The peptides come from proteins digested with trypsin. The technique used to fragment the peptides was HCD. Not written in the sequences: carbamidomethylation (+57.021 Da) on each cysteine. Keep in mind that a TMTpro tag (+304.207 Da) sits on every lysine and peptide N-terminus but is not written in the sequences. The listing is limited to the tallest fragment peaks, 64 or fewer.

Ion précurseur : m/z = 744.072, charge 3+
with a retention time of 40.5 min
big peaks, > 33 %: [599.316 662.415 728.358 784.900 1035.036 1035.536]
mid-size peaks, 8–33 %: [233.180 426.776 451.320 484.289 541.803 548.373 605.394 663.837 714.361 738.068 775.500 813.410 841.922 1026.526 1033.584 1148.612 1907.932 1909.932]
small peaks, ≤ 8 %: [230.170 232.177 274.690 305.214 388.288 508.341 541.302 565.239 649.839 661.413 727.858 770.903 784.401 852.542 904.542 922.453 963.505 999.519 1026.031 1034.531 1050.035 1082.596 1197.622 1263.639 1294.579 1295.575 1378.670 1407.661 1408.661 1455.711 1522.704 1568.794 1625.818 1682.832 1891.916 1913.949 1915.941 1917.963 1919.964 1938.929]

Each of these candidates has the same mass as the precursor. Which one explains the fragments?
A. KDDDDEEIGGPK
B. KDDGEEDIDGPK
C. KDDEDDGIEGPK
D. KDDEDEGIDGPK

Option A. Totals of matched b and y ions: 27 for A, 13 for B, 15 for C and 13 for D.

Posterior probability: 0.99
Fragment ions:
ion	m/z
y2++	274.690
cleaved tag	305.214
b2++	426.776
y1	451.320
b3++	484.289
b4++	541.803
y2	548.373
b5++	599.316
y3	605.394
y4	662.415
b6++	663.837
b7++	728.358
p-H2O+++	738.068
y5	775.500
b8++	784.900
b9++	813.410
b10++	841.922
b2	852.542
y6	904.542
y7	1033.584
b4	1082.596
y8	1148.612
b5	1197.622
y9	1263.639
y10	1378.670
b7	1455.711
b8	1568.794
b9	1625.818
b10	1682.832